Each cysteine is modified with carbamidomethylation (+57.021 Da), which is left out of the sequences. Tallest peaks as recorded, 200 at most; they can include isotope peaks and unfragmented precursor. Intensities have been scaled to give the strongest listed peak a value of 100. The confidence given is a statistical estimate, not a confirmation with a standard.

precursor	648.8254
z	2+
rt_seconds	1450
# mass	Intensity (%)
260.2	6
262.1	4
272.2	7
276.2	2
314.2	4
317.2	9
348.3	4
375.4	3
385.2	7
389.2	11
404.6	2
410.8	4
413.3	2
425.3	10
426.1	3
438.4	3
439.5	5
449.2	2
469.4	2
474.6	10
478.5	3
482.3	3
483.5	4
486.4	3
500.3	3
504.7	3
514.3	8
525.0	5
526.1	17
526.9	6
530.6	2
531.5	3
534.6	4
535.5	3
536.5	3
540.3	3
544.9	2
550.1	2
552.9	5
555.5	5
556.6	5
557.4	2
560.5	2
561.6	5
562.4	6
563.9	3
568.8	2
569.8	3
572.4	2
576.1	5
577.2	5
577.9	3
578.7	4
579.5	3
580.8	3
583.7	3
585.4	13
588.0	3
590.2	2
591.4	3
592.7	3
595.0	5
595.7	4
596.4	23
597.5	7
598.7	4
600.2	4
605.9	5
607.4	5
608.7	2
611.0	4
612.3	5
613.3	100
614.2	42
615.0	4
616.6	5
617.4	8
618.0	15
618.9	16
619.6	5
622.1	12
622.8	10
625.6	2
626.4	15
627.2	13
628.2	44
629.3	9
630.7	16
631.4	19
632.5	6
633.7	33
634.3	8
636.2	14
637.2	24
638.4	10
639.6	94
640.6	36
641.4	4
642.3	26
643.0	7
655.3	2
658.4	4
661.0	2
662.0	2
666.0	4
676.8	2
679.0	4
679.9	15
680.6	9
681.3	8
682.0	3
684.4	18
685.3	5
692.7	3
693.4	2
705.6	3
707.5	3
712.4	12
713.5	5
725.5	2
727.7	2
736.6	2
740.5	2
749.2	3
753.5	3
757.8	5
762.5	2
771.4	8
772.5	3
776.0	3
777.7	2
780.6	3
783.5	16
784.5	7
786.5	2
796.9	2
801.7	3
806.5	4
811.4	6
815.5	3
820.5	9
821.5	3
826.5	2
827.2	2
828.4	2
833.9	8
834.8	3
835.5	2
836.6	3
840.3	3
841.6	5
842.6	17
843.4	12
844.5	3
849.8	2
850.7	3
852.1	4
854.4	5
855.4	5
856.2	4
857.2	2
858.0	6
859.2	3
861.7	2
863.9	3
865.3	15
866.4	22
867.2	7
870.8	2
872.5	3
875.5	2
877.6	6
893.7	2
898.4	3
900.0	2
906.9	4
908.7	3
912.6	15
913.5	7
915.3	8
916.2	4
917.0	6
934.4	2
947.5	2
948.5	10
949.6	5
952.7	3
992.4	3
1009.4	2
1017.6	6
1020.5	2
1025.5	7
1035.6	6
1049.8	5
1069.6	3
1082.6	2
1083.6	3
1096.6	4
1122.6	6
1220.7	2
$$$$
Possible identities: {"AEALEAVSTYSR": "firm"}
Modified residues: none; Formula: C55H89N15O21; Calculated mass: 1295.6357 Da; Precursor error: +0.4 ppm; Bonds covered: 10 of 11; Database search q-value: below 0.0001; Order not fixed by the main ion series: A1-E2
Fragment ions: 262.1 y2 +SR; 425.3 y3 +Y; 526.1 y4 +T; 613.3 y5 +S; 712.4 y6 +V; 783.5 y7 +A; 912.6 y8 +E; 1096.6 y10 +AL; 272.2 b3 +AEA; 385.2 b4 +L; 514.3 b5 +E; 585.4 b6 +A; 684.4 b7 +V; 771.4 b8 +S; 872.5 b9 +T; 1035.6 b10 +Y; 1122.6 b11 +S; 596.4 y5-NH3; 753.5 b8-H2O; 639.6 p-H2O(2+); 426.1 y3+i; 597.5 y5-NH3+i; 614.2 y5+i; 685.3 b7+i; 713.5 y6+i; 772.5 b8+i; 784.5 y7+i; 913.5 y8+i

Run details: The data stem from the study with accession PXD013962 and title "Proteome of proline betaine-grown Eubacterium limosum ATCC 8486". Source organism: Eubacterium limosum. Anaerobic cultures harvested at OD600 0.45; cryogrinding, RIPA and urea/thiourea lysis, TCA precipitation, trypsin digestion; 2D LC (high-pH C18, 8 fractions, then low-pH C18) on Orbitrap Fusion with CID/ETD ion-trap MS2. Sample conditions: strain: ATCC 8486; material: cells; medium: defined medium with 50 mM proline betaine; treatment: growth substrate proline betaine. The protein sample was treated with trypsin for digestion. Data acquired on Orbitrap Fusion. Fragment m/z values are accurate only to about 0.5.